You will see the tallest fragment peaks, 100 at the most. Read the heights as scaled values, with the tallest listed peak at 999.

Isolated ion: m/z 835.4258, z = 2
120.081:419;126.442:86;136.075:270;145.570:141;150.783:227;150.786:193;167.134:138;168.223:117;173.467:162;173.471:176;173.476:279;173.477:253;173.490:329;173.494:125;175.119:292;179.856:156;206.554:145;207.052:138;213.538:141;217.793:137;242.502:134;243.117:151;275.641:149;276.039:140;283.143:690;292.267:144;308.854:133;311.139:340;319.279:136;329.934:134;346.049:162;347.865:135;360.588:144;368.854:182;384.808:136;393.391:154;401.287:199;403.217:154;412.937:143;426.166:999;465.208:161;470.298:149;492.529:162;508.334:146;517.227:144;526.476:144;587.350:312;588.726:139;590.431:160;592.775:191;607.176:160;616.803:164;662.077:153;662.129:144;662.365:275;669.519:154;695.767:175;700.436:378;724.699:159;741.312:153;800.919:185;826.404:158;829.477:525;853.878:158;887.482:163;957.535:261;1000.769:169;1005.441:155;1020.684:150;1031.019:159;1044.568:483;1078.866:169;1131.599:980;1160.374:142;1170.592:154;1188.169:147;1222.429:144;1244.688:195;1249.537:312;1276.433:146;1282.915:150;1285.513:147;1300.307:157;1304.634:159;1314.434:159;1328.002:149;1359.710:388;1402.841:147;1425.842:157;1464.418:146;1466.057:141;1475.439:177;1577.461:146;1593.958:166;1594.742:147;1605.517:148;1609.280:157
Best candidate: FYDLSSQELGELIR
Match probability: 99%
Molecular formula: C75H116N18O25
Precursor mass error: +0.7 ppm
Backbone bonds with an ion: 10 of 13
From protein: Uncharacterized protein (CHLRE_17g744147v5, A0A2K3CS00)
Protein's organism: Chlamydomonas reinhardtii
Measured neutral mass: 1668.837 Da
Order taken from the database: F1-Y2, G10-E11
Fragment annotation: 120.081 Imm-F | 136.075 Imm-Y | 175.119 y1 | 283.143 a2 | 311.139 b2 | 401.287 y3 | 426.166 b3 | 587.350 y5 | 700.436 y6 | 829.477 y7 | 957.535 y8 | 1044.568 y9 | 1131.599 y10 | 1244.688 y11 | 1359.710 y12

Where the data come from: The sample analysed here came from Chlamydomonas reinhardtii. Sample conditions: material: soluble secretome of mating gametes; extract: SDS-PAGE gel slice, tryptic digest. Protease for the digest: trypsin. Mass spectrometer: Orbitrap Fusion.